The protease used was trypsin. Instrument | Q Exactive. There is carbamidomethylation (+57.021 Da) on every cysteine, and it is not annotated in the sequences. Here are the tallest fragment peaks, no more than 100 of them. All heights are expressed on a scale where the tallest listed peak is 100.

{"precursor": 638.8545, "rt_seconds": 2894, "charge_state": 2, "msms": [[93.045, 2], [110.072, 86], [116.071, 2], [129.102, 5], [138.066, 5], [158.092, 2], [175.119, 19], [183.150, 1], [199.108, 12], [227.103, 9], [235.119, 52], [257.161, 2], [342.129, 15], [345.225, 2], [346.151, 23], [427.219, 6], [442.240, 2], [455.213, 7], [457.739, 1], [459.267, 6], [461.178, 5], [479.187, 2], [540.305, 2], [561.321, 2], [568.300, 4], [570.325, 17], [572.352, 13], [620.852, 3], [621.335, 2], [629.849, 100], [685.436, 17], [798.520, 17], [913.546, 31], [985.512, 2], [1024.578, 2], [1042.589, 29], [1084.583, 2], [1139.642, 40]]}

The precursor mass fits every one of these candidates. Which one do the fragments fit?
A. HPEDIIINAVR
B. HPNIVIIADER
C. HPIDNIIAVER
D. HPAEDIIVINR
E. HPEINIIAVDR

A
Per candidate, the matched b and y ions number 12 for A, 6 for B, 5 for C, 5 for D and 6 for E.

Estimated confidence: 0.99
Labelled peaks: parent-H2O++ 629.849; imm. H 110.072; b2+ 235.119; y10+ 1139.642; y8+ 913.546; y9+ 1042.589; b3-H2O+ 346.151; y1+ 175.119; y6+ 685.436; y7+ 798.520; y10++ 570.325; internal PED 342.129; y5+ 572.352; internal PE-CO 199.108; internal PE 227.103; internal PEDI 455.213; y4+ 459.267; b4-H2O+ 461.178; internal PEDII 568.300; y1-NH3+ 158.092; b9-H2O+ 985.512; y9-H2O+ 1024.578; y3+ 345.225; b4+ 479.187; y2-NH3+ 257.161; y4-NH3+ 442.240; b10-H2O+ 1084.583; y10-H2O++ 561.321; b8-H2O++ 457.739